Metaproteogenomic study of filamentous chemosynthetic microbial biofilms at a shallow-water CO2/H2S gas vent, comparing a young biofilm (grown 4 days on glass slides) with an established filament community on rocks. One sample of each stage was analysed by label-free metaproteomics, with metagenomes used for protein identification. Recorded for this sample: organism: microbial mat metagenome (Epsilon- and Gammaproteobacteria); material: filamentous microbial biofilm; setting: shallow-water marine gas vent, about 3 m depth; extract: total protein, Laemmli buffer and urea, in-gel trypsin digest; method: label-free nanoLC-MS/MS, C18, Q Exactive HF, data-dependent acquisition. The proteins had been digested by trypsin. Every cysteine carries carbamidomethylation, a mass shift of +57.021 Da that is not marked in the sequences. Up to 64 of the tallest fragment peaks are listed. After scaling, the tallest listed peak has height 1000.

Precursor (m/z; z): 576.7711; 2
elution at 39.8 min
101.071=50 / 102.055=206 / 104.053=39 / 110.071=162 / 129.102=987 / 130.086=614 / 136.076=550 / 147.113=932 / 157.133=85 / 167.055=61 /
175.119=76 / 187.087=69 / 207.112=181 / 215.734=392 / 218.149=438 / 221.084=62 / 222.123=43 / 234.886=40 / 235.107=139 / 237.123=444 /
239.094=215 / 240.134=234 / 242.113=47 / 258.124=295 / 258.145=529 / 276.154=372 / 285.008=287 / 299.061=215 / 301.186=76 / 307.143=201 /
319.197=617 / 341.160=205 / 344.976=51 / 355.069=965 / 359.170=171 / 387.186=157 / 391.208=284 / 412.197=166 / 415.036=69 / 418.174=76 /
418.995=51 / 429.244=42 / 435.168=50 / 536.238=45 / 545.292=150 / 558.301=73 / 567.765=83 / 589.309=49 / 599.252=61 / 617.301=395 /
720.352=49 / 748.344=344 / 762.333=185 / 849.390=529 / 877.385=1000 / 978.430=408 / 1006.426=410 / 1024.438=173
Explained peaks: y1 +K at 147.113, y2 +E at 276.154, y4 +ME at 536.238, y6 +PE at 762.333, b2 +YA at 235.107, b3 +R at 391.208, b5 +PE at 617.301, b6 +M at 748.344, b7 +E at 877.385, b8 +E at 1006.426, y1-H2O at 129.102, y1-NH3 at 130.086, y2-H2O at 258.145, y3-H2O at 387.186, a2 at 207.112, a5 at 589.309, a6 at 720.352, a7 at 849.390, a8 at 978.430, prec-H2O(2+) at 567.765, imm(E) at 102.055, imm(M) at 104.053, imm(Y) at 136.076
Best candidate: YARPEMEEK
Conf.: confident
PTMs: none | Monoisotopic mass: 1151.5281 Da | Share of listed intensity explained: 57% | Cleavages seen: 6 of 8 | Neutral mass: 1151.528 Da | Residues whose order the peaks leave open: Y1-A2, P4-E5